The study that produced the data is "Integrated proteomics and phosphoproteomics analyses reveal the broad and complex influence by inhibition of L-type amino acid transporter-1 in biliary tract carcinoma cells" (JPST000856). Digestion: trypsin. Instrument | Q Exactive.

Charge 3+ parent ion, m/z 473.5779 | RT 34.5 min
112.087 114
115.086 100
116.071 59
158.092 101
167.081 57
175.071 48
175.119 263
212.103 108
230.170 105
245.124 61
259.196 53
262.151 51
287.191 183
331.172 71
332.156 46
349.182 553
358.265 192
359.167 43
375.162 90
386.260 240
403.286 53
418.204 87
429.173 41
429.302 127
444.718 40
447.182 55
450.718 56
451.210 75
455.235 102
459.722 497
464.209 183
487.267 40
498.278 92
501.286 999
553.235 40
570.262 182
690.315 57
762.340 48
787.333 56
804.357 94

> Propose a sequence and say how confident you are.
(+229.16)-GVDPNSRN(+0.98)SSR - 0.99

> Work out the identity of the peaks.
175.12 (y1); 262.15 (y2); 349.18 (y3); 464.21 (y4); 459.72 (y8^2); 287.19 (b1); 386.26 (b2); 501.29 (b3); 158.09 (y1-NH3); 245.12 (y2-NH3); 331.17 (y3-H2O); 332.16 (y3-NH3); 447.18 (y4-NH3); 690.32 (y6-NH3); 804.36 (y7-NH3); 450.72 (y8-H2O^2); 451.21 (y8-NH3^2); 259.20 (a1); 358.27 (a2); 175.07 (internal SS); 212.10 (internal PN); 359.17 (internal SRN(+0.98)); 455.24 (internal PNSR); 570.26 (internal PNSRN(+0.98)); 112.09 (immonium R-NH3); 230.17 (tag ion)

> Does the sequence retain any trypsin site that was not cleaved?
1: after R7.

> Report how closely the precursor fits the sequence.
The calculated m/z is 473.5777, so the error is +0.4 ppm.